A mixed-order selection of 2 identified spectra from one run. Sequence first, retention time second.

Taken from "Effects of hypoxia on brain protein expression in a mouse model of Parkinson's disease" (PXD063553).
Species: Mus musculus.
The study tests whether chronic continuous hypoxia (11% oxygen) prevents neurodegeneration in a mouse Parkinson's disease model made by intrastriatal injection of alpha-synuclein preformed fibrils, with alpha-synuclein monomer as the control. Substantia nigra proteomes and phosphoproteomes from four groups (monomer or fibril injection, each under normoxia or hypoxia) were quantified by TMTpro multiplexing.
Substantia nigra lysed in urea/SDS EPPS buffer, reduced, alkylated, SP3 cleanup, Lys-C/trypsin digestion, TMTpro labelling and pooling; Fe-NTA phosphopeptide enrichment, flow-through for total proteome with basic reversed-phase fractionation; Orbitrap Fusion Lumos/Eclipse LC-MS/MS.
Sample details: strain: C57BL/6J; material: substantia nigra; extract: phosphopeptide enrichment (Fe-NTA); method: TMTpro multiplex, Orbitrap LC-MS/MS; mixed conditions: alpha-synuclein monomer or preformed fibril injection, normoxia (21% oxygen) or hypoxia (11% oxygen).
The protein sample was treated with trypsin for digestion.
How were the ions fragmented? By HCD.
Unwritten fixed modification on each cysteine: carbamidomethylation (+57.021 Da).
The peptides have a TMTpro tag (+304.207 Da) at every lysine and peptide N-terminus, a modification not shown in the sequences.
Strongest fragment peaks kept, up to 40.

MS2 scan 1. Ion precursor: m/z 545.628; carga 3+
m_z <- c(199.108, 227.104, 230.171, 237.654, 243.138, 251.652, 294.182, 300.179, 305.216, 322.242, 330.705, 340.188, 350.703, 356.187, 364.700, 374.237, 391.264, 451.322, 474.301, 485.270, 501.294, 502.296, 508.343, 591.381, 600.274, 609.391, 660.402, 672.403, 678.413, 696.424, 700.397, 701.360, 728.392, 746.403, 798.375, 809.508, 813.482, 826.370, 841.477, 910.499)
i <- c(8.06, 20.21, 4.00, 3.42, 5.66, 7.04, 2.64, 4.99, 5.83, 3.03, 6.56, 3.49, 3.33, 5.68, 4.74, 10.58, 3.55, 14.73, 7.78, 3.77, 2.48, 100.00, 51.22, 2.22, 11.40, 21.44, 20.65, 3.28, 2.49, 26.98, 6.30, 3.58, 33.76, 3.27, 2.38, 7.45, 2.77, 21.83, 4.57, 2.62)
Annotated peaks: 199.108 is int. PE-CO, 227.104 is int. PE, 305.216 is cleaved tag, 340.188 is int. PEL, 451.322 is y1+, 502.296 is b2-H3PO4+, 508.343 is y2+, 591.381 is y3-H2O+, 600.274 is b2+, 609.391 is y3+, 678.413 is y4-H2O+, 696.424 is y4+, 728.392 is b4-H3PO4+, 798.375 is a4+, 809.508 is y5+, 826.370 is b4+, 841.477 is b5-H3PO4+
Sequence: S[+79.9663]QPELSTGK (prob. 0.99)
tR = 32.1 min

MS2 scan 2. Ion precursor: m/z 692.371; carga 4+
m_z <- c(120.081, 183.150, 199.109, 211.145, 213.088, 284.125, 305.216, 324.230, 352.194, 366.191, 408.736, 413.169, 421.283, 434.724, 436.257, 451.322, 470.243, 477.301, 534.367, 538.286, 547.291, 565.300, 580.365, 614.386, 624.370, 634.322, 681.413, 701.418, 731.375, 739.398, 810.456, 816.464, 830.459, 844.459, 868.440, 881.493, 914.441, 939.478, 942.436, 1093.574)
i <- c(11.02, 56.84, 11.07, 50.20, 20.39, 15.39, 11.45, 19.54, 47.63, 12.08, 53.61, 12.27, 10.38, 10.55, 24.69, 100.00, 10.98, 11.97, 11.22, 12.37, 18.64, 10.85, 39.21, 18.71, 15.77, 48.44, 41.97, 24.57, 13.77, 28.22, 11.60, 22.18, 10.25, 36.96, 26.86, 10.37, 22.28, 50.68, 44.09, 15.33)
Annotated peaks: 183.150 is int. PI-CO, 199.109 is int. PT, 211.145 is int. PI, 213.088 is int. PD, 284.125 is int. PDA, 305.216 is cleaved tag, 324.230 is int. IPI, 413.169 is int. PDAE, 421.283 is int. PIPI, 436.257 is b1+, 451.322 is y1+, 534.367 is int. PIPIL, 538.286 is y7-H2O++, 547.291 is y7++, 565.300 is b2+, 580.365 is y2+, 634.322 is b3-H3PO4+, 681.413 is y3+, 731.375 is b4-H3PO4+, 810.456 is y4+, 844.459 is b5-H3PO4+, 881.493 is y5+, 914.441 is a5+, 942.436 is b5+, 1093.574 is y7+
Sequence: MES[+79.9663]PIPILPLPTPDAETEK (prob. 0.99)
tR = 101.1 min